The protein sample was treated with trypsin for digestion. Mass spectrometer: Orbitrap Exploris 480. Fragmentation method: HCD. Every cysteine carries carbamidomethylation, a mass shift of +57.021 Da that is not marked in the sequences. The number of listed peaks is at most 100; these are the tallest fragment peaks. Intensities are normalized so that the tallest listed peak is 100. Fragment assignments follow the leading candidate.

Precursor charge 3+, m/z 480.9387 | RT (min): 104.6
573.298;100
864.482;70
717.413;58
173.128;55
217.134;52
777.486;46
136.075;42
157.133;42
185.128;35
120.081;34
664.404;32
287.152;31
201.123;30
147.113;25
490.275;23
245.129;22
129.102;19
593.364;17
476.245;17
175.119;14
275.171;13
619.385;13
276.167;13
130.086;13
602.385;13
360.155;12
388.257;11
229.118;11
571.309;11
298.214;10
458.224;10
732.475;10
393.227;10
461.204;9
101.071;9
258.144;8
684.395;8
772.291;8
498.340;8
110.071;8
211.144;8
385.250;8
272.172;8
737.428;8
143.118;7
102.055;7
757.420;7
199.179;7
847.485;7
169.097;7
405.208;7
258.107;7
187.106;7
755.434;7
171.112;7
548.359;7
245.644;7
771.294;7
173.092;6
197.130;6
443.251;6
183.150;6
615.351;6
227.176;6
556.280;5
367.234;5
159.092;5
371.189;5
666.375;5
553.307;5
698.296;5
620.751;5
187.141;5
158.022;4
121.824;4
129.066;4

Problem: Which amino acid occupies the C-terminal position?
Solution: R = arginine.

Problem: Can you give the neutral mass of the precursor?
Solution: 1439.794 Da, calculated as (m/z − 1.00728) × 3.

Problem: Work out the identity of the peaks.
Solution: 175.119: y1, 276.167: y2, 405.208: y3, 476.245: y4, 573.298: y5, 287.152: y5^2, 757.420: y7, 201.123: b2, 458.224: b4, 571.309: b5, 684.395: b6, 755.434: b7, 666.375: b6-18, 173.128: a2, 298.214: internal-ILA, 101.071: immonium Q, 102.055: immonium E

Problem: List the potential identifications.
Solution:
1. SIQEILALPAETR, 0.99

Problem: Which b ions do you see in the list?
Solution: b2, b4, b5, b6 and b7.

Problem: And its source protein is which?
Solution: Metallo-beta-lactamase domain-containing protein (RL1134, Q1MK75, Rhizobium johnstonii), residues 328 to 340.

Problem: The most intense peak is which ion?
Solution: The ion y5 gives the peak at m/z 573.298; it corresponds to the last 5 residues (PAETR), charge 1+.

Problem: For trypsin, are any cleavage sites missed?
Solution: Missed sites: 0.